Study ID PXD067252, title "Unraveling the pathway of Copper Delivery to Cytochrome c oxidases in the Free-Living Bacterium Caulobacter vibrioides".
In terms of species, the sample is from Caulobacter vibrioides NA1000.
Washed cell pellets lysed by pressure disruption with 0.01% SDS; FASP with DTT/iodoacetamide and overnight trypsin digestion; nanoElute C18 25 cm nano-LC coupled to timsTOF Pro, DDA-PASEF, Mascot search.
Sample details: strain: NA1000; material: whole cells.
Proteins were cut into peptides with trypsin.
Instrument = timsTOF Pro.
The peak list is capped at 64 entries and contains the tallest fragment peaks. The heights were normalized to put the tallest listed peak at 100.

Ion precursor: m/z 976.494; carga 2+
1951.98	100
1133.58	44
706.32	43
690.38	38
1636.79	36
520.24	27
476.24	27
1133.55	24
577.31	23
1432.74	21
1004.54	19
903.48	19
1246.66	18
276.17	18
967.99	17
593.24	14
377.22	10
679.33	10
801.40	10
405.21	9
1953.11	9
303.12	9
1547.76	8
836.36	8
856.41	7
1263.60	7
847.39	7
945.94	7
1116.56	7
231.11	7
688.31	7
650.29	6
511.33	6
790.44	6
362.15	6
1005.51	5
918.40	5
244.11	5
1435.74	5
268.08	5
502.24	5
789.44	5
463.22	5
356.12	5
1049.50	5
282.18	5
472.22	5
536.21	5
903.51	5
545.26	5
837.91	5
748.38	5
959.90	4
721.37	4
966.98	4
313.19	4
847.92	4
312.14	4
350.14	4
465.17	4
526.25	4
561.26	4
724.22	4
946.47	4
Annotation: 276.17 is y2+, 476.24 is y4+, 577.31 is y5+, 690.38 is y6+, 789.44 is y7+, 903.48 is y8+, 1004.54 is y9+, 1133.58 is y10+, 1246.66 is y11+, 1432.74 is y12+, 405.21 is b4+, 520.24 is b5+, 706.32 is b6+, 1049.50 is b9+, 1547.76 is b14+, 1116.56 is y10-NH3+, 502.24 is b5-H2O+, 688.31 is b6-H2O+, 801.40 is b7-H2O+, 377.22 is a4+, 967.99 is precursor-NH3++, 1951.98 is precursor+, 350.14 is int(AYD), 463.22 is int(IAYD), 536.21 is int(AYDW)
Putative peptide: GIAYDWIETNVLTAETR
Conf.: confident
Could also be: nothing close
Mods: none
Molecular formula: C87H134N22O29
Calculated mass: 1950.9687 Da
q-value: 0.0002
From protein: Glutathione S-transferase (CCNA_01182, A0A0H3C5T7)
Location: 27-43
Species: Caulobacter vibrioides
Cleavage: one end was not made by the enzyme
Order not fixed by the main ion series: G1-Y4, T16-R17